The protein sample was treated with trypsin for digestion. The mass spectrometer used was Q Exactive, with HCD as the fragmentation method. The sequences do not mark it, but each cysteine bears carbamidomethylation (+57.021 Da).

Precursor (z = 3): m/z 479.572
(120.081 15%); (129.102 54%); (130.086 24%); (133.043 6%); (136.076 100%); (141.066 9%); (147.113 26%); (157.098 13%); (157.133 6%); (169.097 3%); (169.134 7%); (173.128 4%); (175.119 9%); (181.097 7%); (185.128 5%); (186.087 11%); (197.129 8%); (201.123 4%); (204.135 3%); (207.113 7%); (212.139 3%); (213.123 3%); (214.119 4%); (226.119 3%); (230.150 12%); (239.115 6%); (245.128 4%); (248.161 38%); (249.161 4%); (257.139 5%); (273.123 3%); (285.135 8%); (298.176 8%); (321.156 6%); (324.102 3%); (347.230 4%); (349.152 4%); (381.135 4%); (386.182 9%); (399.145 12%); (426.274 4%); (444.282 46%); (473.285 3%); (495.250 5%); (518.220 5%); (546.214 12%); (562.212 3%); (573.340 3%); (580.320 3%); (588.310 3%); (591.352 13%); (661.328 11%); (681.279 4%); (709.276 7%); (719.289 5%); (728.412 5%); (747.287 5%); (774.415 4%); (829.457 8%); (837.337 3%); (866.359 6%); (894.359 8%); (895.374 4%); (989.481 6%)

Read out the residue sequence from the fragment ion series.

The precursor at m/z 479.572, charge 3+, has a neutral mass of 1435.694 Da.

The y series goes from the C-terminus, and its starting value is water plus a proton (19.018):
y1 147.113: +128.095 = K
y2 248.161: +101.048 = T
y3 347.230: +99.069 = V
y4 444.282: +97.052 = P
y5 591.352: +147.070 = F
y6 728.412: +137.060 = H
y7 829.457: +101.045 = T
y8 989.481: +160.024 = C(+57.02)
Interval from the last y ion to the full peptide (MH+): 447.22 = a gap of unknown composition

The b ladder begins at 1.007 (a proton) and is read from the N-terminus:
b? 157.098: +156.091 = a gap (could be R, or G + V, in either order)
b? 214.119: +57.021 = G

Between the cleavages of b 214.119 and y 989.481, by the precursor mass: 234.11 = a gap (could be A + Y, or F + S, or H + P, in either order)

The steps fix (156.091 Da)G(234.11 Da)CTHFPVTK, where a mass stands for residues that they leave open.

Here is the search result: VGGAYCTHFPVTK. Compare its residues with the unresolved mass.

156.091: VG, 156.090 by calculation
234.11: AY, 234.100 by calculation
Whole peptide: calculated 1435.692 Da, measured 1435.694.

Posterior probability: 99%
Peaks accounted for:
147.11  y1
248.16  y2
347.23  y3
444.28  y4
591.35  y5
728.41  y6
829.46  y7
989.48  y8
495.25  y8^2
157.10  b2
214.12  b3
130.09  y1-NH3
230.15  y2-H2O
426.27  y4-H2O
573.34  y5-H2O
129.10  a2
169.13  internal PV-CO
173.13  internal VT-CO
186.09  internal GGA
197.13  internal PV
201.12  internal VT
239.12  internal TH
245.13  internal FP
257.14  internal HF-CO
285.14  internal HF
298.18  internal PVT
324.10  internal YC
349.15  internal GGAY
381.14  internal CTH-H2O
386.18  internal THF
399.15  internal CTH
546.21  internal CTHF
562.21  internal YCTH
120.08  imm(F)
133.04  imm(C(cam))
136.08  imm(Y)